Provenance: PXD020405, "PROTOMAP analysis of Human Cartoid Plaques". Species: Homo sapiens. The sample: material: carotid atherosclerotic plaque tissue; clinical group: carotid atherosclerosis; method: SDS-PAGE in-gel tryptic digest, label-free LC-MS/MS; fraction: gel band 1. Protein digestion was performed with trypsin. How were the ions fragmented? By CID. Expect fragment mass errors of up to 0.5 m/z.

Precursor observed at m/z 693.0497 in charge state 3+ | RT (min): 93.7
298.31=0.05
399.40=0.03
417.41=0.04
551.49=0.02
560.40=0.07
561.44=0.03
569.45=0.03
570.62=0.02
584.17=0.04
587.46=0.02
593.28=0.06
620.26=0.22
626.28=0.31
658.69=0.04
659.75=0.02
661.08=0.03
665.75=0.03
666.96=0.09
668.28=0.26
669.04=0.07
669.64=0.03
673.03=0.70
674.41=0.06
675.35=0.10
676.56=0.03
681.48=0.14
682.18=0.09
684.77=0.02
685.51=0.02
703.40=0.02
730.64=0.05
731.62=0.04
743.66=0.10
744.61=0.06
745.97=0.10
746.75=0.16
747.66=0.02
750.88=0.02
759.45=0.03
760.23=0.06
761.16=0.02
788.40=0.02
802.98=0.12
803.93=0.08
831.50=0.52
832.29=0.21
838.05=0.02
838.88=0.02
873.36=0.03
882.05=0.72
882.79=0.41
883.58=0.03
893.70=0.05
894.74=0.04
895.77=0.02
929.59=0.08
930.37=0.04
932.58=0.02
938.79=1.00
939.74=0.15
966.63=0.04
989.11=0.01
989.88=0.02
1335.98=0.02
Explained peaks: y6 (560.40), y8 +GI (730.64), y9 +Y (893.70), y13^2+ (668.28), y14^2+ +R (745.97), b4 (417.41), b7 +GLR (743.66), b12^2+ (674.41), b14^2+ +GI (759.45), b3-18 (298.31), b4-18 (399.40), b6-18 (569.45), y6 isotope (561.44), b7 isotope (744.61)
Best match: TTLTGLRPGTE(+57.02)YGIGVSAVK
Confidence: speculative
Competing matches: n/a